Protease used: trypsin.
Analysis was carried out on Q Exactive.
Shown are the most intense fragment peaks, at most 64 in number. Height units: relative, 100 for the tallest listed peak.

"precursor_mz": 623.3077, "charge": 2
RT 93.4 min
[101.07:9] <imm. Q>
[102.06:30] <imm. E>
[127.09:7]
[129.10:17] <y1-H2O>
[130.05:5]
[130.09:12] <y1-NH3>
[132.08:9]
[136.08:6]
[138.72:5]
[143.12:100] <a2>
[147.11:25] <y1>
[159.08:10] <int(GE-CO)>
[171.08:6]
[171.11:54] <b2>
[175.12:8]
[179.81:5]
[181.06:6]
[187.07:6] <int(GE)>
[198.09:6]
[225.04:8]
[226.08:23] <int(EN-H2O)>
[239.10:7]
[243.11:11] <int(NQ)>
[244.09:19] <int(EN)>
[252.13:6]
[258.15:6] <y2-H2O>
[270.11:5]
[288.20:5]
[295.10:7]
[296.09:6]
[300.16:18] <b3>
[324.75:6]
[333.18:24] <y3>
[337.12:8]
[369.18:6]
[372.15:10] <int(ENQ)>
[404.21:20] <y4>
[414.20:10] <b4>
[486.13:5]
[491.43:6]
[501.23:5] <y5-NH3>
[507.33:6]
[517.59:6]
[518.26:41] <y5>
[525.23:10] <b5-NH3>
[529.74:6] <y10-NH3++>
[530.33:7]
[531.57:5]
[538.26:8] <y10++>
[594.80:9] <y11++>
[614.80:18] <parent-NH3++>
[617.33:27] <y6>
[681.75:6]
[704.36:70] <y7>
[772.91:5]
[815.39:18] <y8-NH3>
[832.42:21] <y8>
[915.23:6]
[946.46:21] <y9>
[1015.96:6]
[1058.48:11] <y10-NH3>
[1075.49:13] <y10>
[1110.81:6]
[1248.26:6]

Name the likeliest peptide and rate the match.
{"GLENQSVNAGEK": "99%"}

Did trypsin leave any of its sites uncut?
The peptide contains none.

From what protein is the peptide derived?
Immunoglobulin I-set domain containing protein (Bm2092, A0A4E9FFJ6), residues 4140 to 4151 (other genes whose proteins hold it: 1).

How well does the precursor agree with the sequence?
Compared with the calculated m/z (623.3071), the error amounts to +0.9 ppm.